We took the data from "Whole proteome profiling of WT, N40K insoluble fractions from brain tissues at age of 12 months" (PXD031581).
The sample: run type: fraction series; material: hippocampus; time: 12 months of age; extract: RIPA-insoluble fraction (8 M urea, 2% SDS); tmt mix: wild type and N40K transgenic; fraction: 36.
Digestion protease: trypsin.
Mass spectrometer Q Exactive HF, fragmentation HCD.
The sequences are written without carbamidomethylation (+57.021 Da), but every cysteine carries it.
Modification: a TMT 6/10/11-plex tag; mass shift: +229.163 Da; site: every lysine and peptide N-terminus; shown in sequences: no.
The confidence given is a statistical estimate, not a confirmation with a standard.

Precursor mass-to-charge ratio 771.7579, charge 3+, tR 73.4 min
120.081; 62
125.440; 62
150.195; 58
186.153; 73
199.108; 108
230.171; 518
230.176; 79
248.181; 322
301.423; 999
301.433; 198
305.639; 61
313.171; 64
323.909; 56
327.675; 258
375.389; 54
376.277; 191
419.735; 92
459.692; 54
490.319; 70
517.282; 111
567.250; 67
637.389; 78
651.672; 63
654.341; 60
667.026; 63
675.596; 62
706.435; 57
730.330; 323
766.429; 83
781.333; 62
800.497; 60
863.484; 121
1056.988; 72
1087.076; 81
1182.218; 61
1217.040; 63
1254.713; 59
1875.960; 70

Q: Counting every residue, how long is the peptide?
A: 17 residues long.

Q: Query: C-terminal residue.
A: It is lysine (K).

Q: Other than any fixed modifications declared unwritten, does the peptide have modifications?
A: Modifications to report: none.

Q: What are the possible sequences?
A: DTAHAIIAAELDPEFNK [high]

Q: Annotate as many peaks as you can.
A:
230.171: tag ion
327.675: b4++
376.277: y1+
863.484: y5+
517.282: b3+
419.735: b6++
766.429: y4+
637.389: y3+
490.319: y2+
120.081: imm. F
654.341: b4+

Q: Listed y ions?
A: y1, y2, y3, y4 and y5.

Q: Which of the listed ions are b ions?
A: b3, b4 and b6.

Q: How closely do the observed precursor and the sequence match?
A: Taking 771.7545 as the calculated m/z, the error equals +4.3 ppm.

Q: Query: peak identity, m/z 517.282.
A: The peak at m/z 517.282 is assigned to b3+, which represents the first 3 residues (DTA), charge 1+.